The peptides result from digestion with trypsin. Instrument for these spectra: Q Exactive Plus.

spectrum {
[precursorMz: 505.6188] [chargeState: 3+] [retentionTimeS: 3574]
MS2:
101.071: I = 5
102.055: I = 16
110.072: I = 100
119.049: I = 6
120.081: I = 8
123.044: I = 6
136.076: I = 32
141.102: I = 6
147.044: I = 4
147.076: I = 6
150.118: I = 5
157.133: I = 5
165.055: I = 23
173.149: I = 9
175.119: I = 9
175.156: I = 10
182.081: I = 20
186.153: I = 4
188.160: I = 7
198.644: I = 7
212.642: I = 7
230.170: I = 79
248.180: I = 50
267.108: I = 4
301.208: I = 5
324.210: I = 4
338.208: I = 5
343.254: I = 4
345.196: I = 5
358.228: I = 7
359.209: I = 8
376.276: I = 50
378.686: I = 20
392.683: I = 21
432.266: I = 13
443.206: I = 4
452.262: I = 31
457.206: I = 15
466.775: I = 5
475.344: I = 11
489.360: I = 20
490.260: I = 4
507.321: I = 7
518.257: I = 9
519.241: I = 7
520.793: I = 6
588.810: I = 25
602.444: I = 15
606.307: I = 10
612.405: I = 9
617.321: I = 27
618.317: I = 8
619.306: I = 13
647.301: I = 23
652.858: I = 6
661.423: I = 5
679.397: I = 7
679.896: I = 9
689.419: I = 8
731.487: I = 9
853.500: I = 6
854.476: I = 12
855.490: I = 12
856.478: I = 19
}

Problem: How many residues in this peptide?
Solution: It has 9 residues.

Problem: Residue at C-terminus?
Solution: Lysine, written K.

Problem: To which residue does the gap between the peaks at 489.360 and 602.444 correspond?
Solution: The distance between the peaks is 113.084, which fits the residue mass of leucine or isoleucine (L/I), 113.084.

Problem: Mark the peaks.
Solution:
102.06 → imm(E)
110.07 → imm(H)
230.17 → cleaved tag
301.21 → b1
358.23 → b2
376.28 → y1
392.68 → b5^2
457.21 → b6^2
489.36 → y2
490.26 → a3
518.26 → b3
602.44 → y3
619.31 → a4
647.30 → b4
731.49 → y4

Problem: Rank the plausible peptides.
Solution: [TMT6plex]-AGC[Carbamidomethyl]EHELLK[TMT6plex]
Certainty: near certain